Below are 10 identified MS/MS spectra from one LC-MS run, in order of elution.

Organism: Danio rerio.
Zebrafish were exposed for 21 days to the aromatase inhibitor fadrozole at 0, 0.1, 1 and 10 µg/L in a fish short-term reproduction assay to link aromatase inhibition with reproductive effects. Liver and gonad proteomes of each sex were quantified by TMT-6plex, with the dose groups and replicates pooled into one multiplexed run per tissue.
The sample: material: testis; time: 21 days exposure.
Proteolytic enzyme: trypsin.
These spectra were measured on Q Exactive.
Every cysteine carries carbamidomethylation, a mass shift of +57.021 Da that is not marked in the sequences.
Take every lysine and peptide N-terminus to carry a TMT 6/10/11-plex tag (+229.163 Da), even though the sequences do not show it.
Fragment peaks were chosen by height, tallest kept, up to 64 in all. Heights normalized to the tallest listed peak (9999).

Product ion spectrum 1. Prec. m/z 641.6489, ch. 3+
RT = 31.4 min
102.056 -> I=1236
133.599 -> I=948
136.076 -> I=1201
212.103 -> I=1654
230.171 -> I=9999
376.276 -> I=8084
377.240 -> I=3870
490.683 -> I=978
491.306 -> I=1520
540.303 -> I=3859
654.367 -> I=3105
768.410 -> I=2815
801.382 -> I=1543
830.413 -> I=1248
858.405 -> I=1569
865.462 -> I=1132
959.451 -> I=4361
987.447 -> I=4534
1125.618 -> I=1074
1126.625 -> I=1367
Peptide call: FYTCGEAPNYDK [0.99]
Molecular formula: C81[13C]8H129N17[15N]2O26S
Backbone bonds with an ion: 10 of 11
From protein: glutathione transferase (gstm.1, Q6PFJ6)
Peak assignments: whole tag = 230.171, y1 = 376.276, b6 = 987.447, a6 = 959.451, b1 = 377.240, b2 = 540.303, y3 = 654.367, y4 = 768.410, int(PN) = 212.103, b5 = 858.405, b4 = 801.382, y2 = 491.306, a5 = 830.413, immonium E = 102.056, immonium Y = 136.076, y5 = 865.462

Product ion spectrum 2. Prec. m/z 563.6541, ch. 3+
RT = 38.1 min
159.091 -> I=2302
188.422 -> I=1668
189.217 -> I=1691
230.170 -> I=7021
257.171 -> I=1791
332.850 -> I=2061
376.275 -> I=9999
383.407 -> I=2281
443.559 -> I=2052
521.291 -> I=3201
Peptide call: YQVSWSVPHK [0.90]
Molecular formula: C74[13C]8H123N17[15N]2O19
Backbone bonds with an ion: 3 of 9
From protein: Translocon-associated protein subunit delta (ssr4, Q6IQ57)
Peak assignments: y1 = 376.275, whole tag = 230.170, b2 = 521.291, immonium W = 159.091, y2 2+ = 257.171

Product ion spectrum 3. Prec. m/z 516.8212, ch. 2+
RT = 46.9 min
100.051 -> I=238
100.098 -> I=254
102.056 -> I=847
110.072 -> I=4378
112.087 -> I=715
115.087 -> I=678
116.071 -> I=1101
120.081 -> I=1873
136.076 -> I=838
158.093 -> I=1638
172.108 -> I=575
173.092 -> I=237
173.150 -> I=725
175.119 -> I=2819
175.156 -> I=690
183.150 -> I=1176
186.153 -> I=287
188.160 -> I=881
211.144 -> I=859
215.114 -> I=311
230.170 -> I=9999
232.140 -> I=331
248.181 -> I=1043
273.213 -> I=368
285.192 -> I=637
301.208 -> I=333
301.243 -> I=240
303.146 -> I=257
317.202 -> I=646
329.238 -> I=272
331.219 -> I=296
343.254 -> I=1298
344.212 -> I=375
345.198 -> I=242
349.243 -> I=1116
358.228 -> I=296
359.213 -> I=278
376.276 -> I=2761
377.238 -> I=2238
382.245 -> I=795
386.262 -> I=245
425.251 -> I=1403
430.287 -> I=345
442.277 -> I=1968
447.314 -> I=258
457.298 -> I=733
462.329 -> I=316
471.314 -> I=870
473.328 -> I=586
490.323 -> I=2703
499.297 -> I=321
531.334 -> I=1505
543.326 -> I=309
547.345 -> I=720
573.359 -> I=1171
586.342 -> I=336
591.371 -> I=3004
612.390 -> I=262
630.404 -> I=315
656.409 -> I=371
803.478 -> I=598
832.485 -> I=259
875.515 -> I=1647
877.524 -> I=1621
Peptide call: FLTPLGR [0.95]
Molecular formula: C46[13C]4H82N11[15N]O11
Backbone bonds with an ion: 5 of 6
From protein: Serine/threonine-protein phosphatase PGAM5, mitochondrial (pgam5, Q502L2)
Peak assignments: whole tag = 230.170, b3 = 591.371, y1 = 175.119, b2 = 490.323, b1 = 377.238, y4 = 442.277, immonium F = 120.081, y1-NH3 = 158.093, y4-NH3 = 425.251, b3-H2O = 573.359, a1 = 349.243, immonium R-NH3 = 112.087, y6 = 656.409, y2 = 232.140, a2 = 462.329, y2-NH3 = 215.114, y5 = 543.326

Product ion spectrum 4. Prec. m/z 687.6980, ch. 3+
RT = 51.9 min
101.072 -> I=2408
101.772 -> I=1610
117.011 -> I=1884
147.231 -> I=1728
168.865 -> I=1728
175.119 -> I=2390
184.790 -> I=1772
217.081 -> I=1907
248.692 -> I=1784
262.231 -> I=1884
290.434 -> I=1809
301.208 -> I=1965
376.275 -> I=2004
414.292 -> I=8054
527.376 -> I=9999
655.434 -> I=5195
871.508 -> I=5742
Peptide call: ALLQTDQMNVELTAER [0.90]
Molecular formula: C84[13C]4H150N23[15N]O30S
Backbone bonds with an ion: 6 of 15
Peak assignments: b3 = 527.376, b2 = 414.292, b6 = 871.508, b4 = 655.434, immonium Q = 101.072, y1 = 175.119, b1 = 301.208, int(TD) = 217.081

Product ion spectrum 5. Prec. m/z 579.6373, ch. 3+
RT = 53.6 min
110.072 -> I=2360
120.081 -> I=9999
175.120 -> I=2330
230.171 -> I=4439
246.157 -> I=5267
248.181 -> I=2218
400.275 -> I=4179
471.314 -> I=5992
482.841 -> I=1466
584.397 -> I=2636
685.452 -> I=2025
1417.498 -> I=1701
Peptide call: GLAITFVSDENDAR [0.90]
Molecular formula: C72[13C]4H122N19[15N]O26
Backbone bonds with an ion: 6 of 13
From protein: RNA helicase (ddx39b, Q7SXU7)
Peak assignments: immonium F = 120.081, b3 = 471.314, y2 = 246.157, whole tag = 230.171, b2 = 400.275, b4 = 584.397, y1 = 175.120, b5 = 685.452

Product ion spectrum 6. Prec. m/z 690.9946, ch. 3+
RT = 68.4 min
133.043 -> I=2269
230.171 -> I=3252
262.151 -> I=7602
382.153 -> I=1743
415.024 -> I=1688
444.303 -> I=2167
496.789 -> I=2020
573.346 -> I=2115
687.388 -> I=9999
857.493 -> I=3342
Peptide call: ITENIGCVMSGMTADSR [0.90]
Molecular formula: C80[13C]4H144N23[15N]O30S3
Backbone bonds with an ion: 5 of 16
Peak assignments: b4 = 687.388, y2 = 262.151, b6 = 857.493, whole tag = 230.171, immonium C(cam) = 133.043, b2 = 444.303, b3 = 573.346

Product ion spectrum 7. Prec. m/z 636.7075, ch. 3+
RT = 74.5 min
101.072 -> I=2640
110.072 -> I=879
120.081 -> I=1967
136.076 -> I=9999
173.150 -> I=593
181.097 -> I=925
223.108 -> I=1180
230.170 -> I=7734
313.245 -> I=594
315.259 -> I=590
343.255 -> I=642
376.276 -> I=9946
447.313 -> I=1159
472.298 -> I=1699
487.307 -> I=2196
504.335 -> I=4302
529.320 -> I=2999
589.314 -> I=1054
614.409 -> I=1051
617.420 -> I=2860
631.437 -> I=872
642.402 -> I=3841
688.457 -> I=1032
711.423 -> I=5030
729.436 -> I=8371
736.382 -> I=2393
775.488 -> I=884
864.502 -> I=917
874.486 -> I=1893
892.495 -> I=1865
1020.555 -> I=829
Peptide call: IEGLSYQLSALQK [0.99]
Molecular formula: C81[13C]8H148N18[15N]2O25
Backbone bonds with an ion: 12 of 12
From protein: Lamin-B2 (lmnb2, B3DFN3)
Peak assignments: immonium Y = 136.076, y1 = 376.276, b5 = 729.436, whole tag = 230.170, b5-H2O = 711.423, y2 = 504.335, b4 = 642.402, b3 = 529.320, y3 = 617.420, immonium Q = 101.072, y2-NH3 = 487.307, b6-H2O = 874.486, b6 = 892.495, b2 = 472.298, a4 = 614.409, y4 = 688.457, a6 = 864.502, y5 = 775.488, b7 = 1020.555, b1 = 343.255, a1 = 315.259

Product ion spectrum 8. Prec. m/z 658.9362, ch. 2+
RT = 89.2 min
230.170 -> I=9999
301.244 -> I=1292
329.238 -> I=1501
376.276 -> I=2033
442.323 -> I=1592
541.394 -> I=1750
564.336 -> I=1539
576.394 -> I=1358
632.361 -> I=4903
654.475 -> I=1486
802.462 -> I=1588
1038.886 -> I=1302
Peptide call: VLVLVMGK [0.99]
Molecular formula: C56[13C]8H115N11[15N]2O13S
Backbone bonds with an ion: 6 of 7
From protein: Profilin (pfn2a, Q6AZA1)
Peak assignments: whole tag = 230.170, y1 = 376.276, b3 = 541.394, b2 = 442.323, y3 = 564.336, b1 = 329.238, b4 = 654.475, a1 = 301.244

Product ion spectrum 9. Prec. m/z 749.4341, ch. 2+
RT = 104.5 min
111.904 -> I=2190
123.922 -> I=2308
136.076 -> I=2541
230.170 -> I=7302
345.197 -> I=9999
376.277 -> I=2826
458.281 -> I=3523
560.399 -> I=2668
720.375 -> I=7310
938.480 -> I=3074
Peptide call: DIFDFAALK [0.99]
Molecular formula: C66[13C]8H114N12[15N]2O18
Backbone bonds with an ion: 5 of 8
From protein: Phosphoglucomutase-1 (pgm1, Q7SXW7)
Peak assignments: b1 = 345.197, b4 = 720.375, whole tag = 230.170, b2 = 458.281, b6 = 938.480, y1 = 376.277, y3 = 560.399

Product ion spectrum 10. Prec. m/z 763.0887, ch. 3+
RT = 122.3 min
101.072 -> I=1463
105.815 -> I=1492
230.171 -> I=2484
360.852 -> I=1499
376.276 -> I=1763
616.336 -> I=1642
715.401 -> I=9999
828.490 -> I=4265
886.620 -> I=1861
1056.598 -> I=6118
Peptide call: TPMGVILDLLDQQEEK [0.90]
Molecular formula: C95[13C]8H173N21[15N]2O32S
Backbone bonds with an ion: 5 of 15
From protein: PRA1 family protein (arl6ip5b, Q6DGQ9)
Peak assignments: b5 = 715.401, b8 = 1056.598, b6 = 828.490, whole tag = 230.171, y1 = 376.276, b4 = 616.336, immonium Q = 101.072